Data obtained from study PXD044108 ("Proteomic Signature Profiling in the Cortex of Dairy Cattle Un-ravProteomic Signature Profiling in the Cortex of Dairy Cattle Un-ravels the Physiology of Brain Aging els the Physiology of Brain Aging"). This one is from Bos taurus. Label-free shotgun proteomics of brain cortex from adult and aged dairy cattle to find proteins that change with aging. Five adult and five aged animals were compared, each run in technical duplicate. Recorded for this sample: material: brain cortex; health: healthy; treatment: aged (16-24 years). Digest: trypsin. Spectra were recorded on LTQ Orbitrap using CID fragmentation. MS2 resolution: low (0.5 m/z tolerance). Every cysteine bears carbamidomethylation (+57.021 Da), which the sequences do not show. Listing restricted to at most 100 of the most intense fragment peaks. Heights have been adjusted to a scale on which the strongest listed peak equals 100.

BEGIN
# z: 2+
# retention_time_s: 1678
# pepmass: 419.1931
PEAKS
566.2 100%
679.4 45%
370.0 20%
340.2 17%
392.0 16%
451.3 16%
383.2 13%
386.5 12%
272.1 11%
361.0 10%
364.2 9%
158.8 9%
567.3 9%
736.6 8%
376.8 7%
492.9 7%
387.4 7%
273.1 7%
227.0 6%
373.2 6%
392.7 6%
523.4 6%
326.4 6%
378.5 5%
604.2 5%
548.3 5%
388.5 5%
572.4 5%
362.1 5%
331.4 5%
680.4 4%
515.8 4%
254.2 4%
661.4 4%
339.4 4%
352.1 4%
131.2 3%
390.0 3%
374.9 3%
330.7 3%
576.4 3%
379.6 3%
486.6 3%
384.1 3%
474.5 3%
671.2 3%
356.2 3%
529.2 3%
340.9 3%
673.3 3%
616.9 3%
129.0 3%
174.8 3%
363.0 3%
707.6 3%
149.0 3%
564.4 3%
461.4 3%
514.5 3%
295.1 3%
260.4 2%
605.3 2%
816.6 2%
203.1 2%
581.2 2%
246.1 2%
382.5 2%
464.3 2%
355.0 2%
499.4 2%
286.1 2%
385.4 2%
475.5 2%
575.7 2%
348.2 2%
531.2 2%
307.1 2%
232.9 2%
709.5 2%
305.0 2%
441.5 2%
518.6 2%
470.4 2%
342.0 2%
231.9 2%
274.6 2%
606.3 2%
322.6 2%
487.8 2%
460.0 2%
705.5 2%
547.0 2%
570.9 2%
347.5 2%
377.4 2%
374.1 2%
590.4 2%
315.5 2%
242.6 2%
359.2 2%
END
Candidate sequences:
#1 TGLN(+0.98)SGCK, 99%
Cleavages seen: 5 of 7; From protein: Glutathione S-transferase 3, mitochondrial (MGST3, Q3T100); Position in protein: 142-149; Taxon: Bos taurus; Order taken from the database: T1-G2, C7-K8
Peak annotations: 131.2 a2+, 254.2 b3-H2O+, 272.1 b3+, 340.2 y6++, 364.2 y3+, 370.0 b4-NH3+, 451.3 y4+, 531.2 b6+, 548.3 y5-H2O+, 566.2 y5+, 567.3 y5+ isotope, 661.4 y6-H2O+, 673.3 b7-H2O+, 679.4 y6+, 680.4 y6+ isotope